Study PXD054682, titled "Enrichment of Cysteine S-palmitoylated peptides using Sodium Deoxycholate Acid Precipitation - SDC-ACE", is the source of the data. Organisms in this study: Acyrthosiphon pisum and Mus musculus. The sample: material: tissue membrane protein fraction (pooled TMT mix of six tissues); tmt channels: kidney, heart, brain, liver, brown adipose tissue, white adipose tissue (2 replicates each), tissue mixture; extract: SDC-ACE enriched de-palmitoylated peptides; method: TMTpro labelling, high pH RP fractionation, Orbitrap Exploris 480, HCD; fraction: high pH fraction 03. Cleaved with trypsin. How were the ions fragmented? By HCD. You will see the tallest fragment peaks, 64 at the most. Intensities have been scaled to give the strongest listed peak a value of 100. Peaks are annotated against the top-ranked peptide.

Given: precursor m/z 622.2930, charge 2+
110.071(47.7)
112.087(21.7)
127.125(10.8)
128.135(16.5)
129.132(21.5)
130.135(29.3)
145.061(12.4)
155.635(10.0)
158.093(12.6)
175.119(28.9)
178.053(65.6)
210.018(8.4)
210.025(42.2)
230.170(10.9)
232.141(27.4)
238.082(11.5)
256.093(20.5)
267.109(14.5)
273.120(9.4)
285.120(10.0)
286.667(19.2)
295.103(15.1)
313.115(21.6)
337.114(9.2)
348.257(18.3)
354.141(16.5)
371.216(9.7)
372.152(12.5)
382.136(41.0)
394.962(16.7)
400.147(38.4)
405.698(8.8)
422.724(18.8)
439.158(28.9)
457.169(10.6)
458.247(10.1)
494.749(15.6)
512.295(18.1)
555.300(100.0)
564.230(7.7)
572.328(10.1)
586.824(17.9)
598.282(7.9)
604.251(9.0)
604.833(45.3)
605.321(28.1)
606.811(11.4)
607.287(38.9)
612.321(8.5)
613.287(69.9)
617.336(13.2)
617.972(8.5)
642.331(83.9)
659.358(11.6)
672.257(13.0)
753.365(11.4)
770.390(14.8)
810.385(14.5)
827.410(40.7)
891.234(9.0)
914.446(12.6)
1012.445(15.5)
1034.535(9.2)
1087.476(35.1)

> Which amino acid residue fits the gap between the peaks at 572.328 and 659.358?
Difference 87.030, in line with serine (S) (residue mass 87.032).

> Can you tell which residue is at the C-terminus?
It is arginine (R).

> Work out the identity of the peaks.
112.09 (imm(R-NH3)); 145.06 (int(GS)); 158.09 (y1-NH3); 175.12 (y1); 232.14 (y2); 238.08 (b3-H2O); 256.09 (b3); 273.12 (int(SGQ)); 285.12 (a4); 295.10 (b4-H2O); 313.12 (b4); 371.22 (y3-NH3); 372.15 (a5); 382.14 (b5-H2O); 400.15 (b5); 422.72 (y8++); 439.16 (b6-H2O); 457.17 (b6); 458.25 (y4-NH3); 494.75 (y10++); 555.30 (y5-NH3); 572.33 (y5); 613.29 (parent-H2O++); 642.33 (y6-NH3); 659.36 (y6); 672.26 (b8); 770.39 (y7-NH3); 827.41 (y8-NH3); 914.45 (y9-NH3); 1012.45 (b11)

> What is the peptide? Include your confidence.
[-17.0265]-QGSGSGQSPSRGR
Match confidence: 0.99

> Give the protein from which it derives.
Hornerin (HRNR, Q86YZ3, Homo sapiens), residues 652 to 664.

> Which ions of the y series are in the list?
y1, y2, y5, y6, y8 and y10.